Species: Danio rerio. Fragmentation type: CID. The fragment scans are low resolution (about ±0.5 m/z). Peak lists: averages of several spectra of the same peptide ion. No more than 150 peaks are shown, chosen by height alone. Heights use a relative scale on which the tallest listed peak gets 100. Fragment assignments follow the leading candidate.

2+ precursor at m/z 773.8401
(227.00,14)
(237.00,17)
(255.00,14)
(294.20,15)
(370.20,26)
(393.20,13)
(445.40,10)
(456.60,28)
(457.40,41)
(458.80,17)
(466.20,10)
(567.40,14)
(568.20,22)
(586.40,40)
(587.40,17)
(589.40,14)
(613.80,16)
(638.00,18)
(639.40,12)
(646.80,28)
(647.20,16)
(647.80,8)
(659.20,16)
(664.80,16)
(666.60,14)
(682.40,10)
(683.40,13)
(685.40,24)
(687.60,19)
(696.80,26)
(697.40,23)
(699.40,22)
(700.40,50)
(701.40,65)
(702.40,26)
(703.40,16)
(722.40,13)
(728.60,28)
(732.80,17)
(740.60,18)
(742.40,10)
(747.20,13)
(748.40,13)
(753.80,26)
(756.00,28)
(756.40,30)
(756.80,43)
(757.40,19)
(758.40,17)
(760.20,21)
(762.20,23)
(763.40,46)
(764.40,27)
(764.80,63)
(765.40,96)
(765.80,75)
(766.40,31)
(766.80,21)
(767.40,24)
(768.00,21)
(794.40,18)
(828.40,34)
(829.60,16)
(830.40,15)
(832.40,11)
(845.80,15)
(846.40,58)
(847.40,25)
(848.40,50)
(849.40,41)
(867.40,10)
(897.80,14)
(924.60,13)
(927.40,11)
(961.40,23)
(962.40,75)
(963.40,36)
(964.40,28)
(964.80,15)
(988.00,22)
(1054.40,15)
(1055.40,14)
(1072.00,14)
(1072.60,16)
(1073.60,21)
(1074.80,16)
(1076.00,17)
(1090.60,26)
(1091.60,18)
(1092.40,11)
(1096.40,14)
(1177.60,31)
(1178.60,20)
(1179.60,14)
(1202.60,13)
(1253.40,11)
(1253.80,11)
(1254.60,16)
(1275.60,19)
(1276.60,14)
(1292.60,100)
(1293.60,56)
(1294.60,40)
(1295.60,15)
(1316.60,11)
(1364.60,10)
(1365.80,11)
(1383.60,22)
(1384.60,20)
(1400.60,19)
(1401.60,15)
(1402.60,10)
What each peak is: y2+ at 294.20 | b3+ at 370.20 | y3+ or b4+ at 457.40 | b5-H2O+ at 567.40 | y4+ at 586.40 | y4+ iso1 at 587.40 | b6-NH3+ at 682.40 | y5-H2O+ at 683.40 | b6+ at 699.40 | y5+ at 701.40 | y5+ iso1 at 702.40 | p-H2O++ at 764.80 | p-NH3++ at 765.80 | b7-H2O+ at 828.40 | b7-H2O+ iso1 at 829.60 | b7+ at 846.40 | b7+ iso1 at 847.40 | y6+ at 848.40 | b8+ at 961.40 | y7+ at 962.40 | y7+ iso1 at 963.40 | b9-H2O+ or y8-H2O+ at 1072.60 | b9-NH3+ or y8-NH3+ at 1073.60 | y8+ or b9+ at 1090.60 | y9+ at 1177.60 | y9+ iso1 at 1178.60 | b10+ at 1253.80 | y10+ at 1292.60 | y10+ iso1 at 1293.60 | b11-NH3+ at 1383.60 | b11-NH3+ iso1 at 1384.60 | b11+ at 1400.60 | b11+ iso1 at 1401.60
Candidate sequences:
  (+42.01)-LVDSQNFDEYM(+15.99)K - 99%
Mods: acetylation on the N-terminus and oxidation on M11 | Molecular formula: C67H99N15O25S | Calculated mass: 1545.6657 Da | Intensity explained: 41% | Bonds covered: 8 of 11 | Order not shown by the fragments: L1-V2, S4-Q5, E9-Y10